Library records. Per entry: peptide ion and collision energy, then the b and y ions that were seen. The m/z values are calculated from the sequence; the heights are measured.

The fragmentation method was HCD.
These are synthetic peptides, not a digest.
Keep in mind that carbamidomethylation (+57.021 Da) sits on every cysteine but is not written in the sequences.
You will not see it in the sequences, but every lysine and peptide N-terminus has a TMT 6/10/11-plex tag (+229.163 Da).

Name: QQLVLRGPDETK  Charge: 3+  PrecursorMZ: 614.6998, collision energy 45
358.229[48] <b1>|376.276[38] <y1>|409.727[3] <y5^2+>|477.323[29] <y2>|
484.316[7] <b6^2+>|486.287[100] <b2>|516.288[2] <y7^2+>|572.830[2] <y8^2+>|
599.371[83] <b3>|606.366[39] <y3>|618.867[22] <b9^2+>|678.906[3] <y10^2+>|
698.440[48] <b4>|721.393[16] <y4>|742.935[9] <y11^2+>|811.524[19] <b5>|
818.446[12] <y5>|875.467[33] <y6>

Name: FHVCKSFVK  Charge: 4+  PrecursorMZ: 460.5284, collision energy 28
238.176[2] <y2^2+>|257.652[36] <b2^2+>|307.187[15] <b3^2+>|311.710[1] <y3^2+>|
376.276[64] <y1>|377.239[18] <b1>|377.556[47] <b5^3+>|387.202[23] <b4^2+>|
406.567[46] <b6^3+>|442.605[13] <y7^3+>|455.590[46] <b7^3+>|475.344[84] <y2>|
488.292[3] <y8^3+>|488.613[15] <b8^3+>|514.298[100] <b2>|533.855[55] <y5^2+>|
565.831[7] <b5^2+>|609.347[4] <b6^2+>|613.366[14] <b3>|613.870[99] <y6^2+>|
622.413[15] <y3>|663.404[19] <y7^2+>|682.881[6] <b7^2+>|709.445[18] <y4>|
732.415[1] <b8^2+>

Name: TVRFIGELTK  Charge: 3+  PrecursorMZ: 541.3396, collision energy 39
239.165[2] <y2^2+>|293.697[38] <b3^2+>|295.707[2] <y3^2+>|331.218[10] <b1>|
367.232[9] <b4^2+>|376.276[44] <y1>|423.774[4] <b5^2+>|430.286[12] <b2>|
452.284[7] <b6^2+>|477.323[68] <y2>|516.806[48] <b7^2+>|573.348[9] <b8^2+>|
586.387[2] <b3>|590.407[35] <y3>|596.866[2] <y8^2+>|623.871[7] <b9^2+>|
646.400[5] <y9^2+>|719.450[7] <y4>|733.456[100] <b4>|776.472[27] <y5>|
889.556[5] <y6>|1032.604[6] <b7>|1036.624[4] <y7>|1145.688[1] <b8>

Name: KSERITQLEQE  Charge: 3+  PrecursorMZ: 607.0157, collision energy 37
148.060[29] <y1>|276.119[11] <y2>|294.218[5] <b1^2+>|337.734[2] <b2^2+>|
402.255[8] <b3^2+>|480.306[15] <b4^2+>|536.848[3] <b5^2+>|587.371[21] <b6^2+>|
651.401[100] <b7^2+>|707.943[46] <b8^2+>|772.464[86] <b9^2+>|803.503[2] <b3>|
836.493[5] <b10^2+>

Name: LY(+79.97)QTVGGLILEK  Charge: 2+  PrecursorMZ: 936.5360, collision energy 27
343.254[41] <b1>|376.276[100] <y1>|505.318[45] <y2>|586.284[21] <b2>|
618.402[69] <y3>|714.343[20] <b3>|731.486[35] <y4>|815.390[23] <b4>|
844.570[11] <y5>|901.592[26] <y6>|914.459[65] <b5>|958.613[89] <y7>|
971.480[19] <b6>|1028.502[13] <b7>|1057.682[22] <y8>|1141.586[28] <b8>|
1158.729[15] <y9>|1254.670[35] <b9>|1286.788[12] <y10>|1496.796[36] <b11>|
1529.818[15] <y11>

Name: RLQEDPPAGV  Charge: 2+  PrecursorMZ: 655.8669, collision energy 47
118.086[8] <y1>|175.108[8] <y2>|246.145[6] <y3>|343.198[32] <y4>|
386.271[17] <b1>|436.245[100] <b5^2+>|440.250[31] <y5>|484.772[21] <b6^2+>|
499.355[19] <b2>|533.298[2] <b7^2+>|627.414[7] <b3>|756.457[14] <b4>|
871.484[33] <b5>|968.536[1] <b6>

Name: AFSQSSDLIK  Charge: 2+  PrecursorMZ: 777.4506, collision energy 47
301.207[100] <b1>|376.276[51] <y1>|448.276[43] <b2>|489.360[16] <y2>|
535.308[28] <b3>|602.444[13] <y3>|663.366[16] <b4>|717.471[3] <y4>|
750.398[8] <b5>|804.503[2] <y5>|837.430[5] <b6>|891.535[2] <y6>|
952.457[38] <b7>|1065.541[2] <b8>

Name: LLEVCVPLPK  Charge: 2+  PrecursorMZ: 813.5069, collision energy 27
343.254[21] <b1>|376.276[4] <y1>|456.338[18] <b2>|473.328[89] <y2>|
585.381[30] <b3>|683.465[100] <y4>|684.449[53] <b4>|782.534[9] <y5>|
844.480[28] <b5>|942.564[25] <y6>|943.548[73] <b6>|1040.601[4] <b7>|
1041.633[13] <y7>|1153.685[24] <b8>|1170.675[10] <y8>|1283.760[7] <y9>

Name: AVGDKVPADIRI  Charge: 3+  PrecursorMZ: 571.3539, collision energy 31
288.203[15] <y2>|301.207[2] <b1>|400.276[2] <b2>|401.287[100] <y3>|
465.295[3] <b5^2+>|514.829[13] <b6^2+>|570.869[11] <y8^2+>|572.324[7] <b4>|
598.874[1] <b8^2+>|656.387[91] <b9^2+>|656.893[68] <y10^2+>|684.404[2] <y6>

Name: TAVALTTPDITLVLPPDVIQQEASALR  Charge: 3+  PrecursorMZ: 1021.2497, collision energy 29
175.119[2] <y1>|288.203[1] <y2>|501.323[2] <b3>|517.309[3] <y5>|
572.361[4] <b4>|663.854[2] <y12^2+>|685.445[10] <b5>|712.381[57] <y13^2+>|
768.923[2] <y14^2+>|774.410[2] <y7>|786.492[13] <b6>|887.540[41] <b7>|
902.469[3] <y8>|1015.553[7] <y9>|1099.620[9] <b9>|1114.621[4] <y10>|
1212.704[5] <b10>|1229.648[3] <y11>|1313.751[4] <b11>|1326.701[8] <y12>|
1423.754[100] <y13>|1426.835[3] <b12>|1525.904[6] <b13>|1536.838[14] <y14>|
1635.906[5] <y15>|1638.988[8] <b14>